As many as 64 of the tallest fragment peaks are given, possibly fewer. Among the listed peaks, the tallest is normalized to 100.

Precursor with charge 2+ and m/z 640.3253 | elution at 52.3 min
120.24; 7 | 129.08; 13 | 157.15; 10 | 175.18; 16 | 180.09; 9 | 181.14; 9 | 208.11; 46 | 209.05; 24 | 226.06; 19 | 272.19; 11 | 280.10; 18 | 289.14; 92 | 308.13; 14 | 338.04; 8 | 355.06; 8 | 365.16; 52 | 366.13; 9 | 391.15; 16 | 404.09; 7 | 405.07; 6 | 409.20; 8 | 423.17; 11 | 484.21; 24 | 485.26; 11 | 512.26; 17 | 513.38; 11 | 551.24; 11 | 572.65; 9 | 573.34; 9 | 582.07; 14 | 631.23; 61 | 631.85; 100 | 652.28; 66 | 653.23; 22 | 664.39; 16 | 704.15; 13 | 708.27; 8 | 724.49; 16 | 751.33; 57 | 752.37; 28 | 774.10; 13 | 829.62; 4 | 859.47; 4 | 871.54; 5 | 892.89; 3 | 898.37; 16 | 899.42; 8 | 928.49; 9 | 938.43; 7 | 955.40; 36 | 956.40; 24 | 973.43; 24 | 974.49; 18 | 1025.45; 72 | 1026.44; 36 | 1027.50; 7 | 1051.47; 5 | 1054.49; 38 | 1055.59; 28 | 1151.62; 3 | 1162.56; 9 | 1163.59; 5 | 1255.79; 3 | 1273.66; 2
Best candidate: QPVGFVTFDNR - near certain, 99%
Modifications: none
Formula: C58H86N16O17
Error: +0.3 ppm
Explained intensity: 59%
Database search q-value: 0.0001
Identified fragments: 289.14 y(2); 652.28 y(5); 631.23 prec-18^2; 751.33 y(6); 365.16 b(4)-17; 208.11 b(2)-18; 1054.49 y(9); 955.40 y(8); 1055.59 y(9) isotope; 752.37 y(6) isotope; 956.40 y(8) isotope; 973.43 b(9)-18; 653.23 y(5) isotope; 226.06 b(2); 974.49 b(9)-18 isotope; 512.26 b(5)-17; 898.37 y(7); 175.18 y(1); 308.13 b(3)-17; 551.24 y(4); 272.19 y(2)-17; 157.15 y(1)-18; 366.13 b(4)-17 isotope; 899.42 y(7) isotope; 120.24 immonium F; 404.09 y(3); 938.43 y(8)-17; 859.47 b(8)-17; 1151.62 y(10)

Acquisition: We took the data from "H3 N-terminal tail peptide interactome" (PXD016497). Species sampled: Xenopus laevis. Conditions of this sample: material: egg extract; extract: biotinylated H3.3 N-terminal tail peptide pull-down, streptavidin beads. The protease used was trypsin. The measurements used Orbitrap Fusion as the mass spectrometer and HCD for fragmentation. Fragments were measured at unit resolution, so match them within 0.5 m/z.